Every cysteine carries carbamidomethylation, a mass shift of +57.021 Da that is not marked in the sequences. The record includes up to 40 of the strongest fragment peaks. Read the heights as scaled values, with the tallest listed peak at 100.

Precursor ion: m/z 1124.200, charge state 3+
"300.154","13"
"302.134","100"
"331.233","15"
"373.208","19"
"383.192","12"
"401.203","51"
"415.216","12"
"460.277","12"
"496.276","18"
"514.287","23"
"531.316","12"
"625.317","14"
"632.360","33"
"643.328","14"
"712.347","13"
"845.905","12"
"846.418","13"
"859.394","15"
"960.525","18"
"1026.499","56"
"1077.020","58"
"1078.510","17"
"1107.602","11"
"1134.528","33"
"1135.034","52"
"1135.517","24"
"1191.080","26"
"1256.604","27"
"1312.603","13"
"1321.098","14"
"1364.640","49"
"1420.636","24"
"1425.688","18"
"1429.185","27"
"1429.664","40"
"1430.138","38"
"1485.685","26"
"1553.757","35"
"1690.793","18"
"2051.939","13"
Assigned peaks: 300.154 = int AEV; 302.134 = b3; 331.233 = y3; 373.208 = a4; 383.192 = b4-H2O; 401.203 = b4; 415.216 = int TAEL; 460.277 = y4; 496.276 = b5-H2O; 514.287 = b5; 531.316 = y5; 625.317 = b6-H2O; 632.360 = y6; 643.328 = b6; 712.347 = b7-H2O; 845.905 = y17^2; 859.394 = b8; 960.525 = y10; 1026.499 = y20^2; 1077.020 = y21^2; 1107.602 = y11; 1134.528 = y22^2; 1135.034 = y22^2+i; 1191.080 = y23^2; 1256.604 = y24^2; 1312.603 = y25-NH3^2; 1321.098 = y25^2; 1364.640 = y26^2; 1420.636 = b27^2; 1425.688 = y14; 1485.685 = y28^2; 1553.757 = y16; 1690.793 = y17
Rank 1: TAEVLESEMIDTPYTHGAGCTFSAAVTAELAK (almost certain, 99%)
PTMs: only the fixed ones; Chemical formula: C145H228N36O52S2; Theoretical neutral mass: 3369.5745 Da; From protein: pyridoxal kinase (BATR1942_16900, A0ABM5M2L7); Observed mass: 3369.578 Da

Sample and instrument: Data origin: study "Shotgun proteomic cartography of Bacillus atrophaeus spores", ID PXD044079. Sample origin: Bacillus atrophaeus ATCC 9372. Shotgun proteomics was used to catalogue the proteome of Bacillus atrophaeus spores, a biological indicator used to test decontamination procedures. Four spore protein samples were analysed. Sample details: strain: ATCC 9372; material: spores; extract: SDS-PAGE single band, trypsin digest. Digestion protease: trypsin. Which instrument? Q Exactive HF.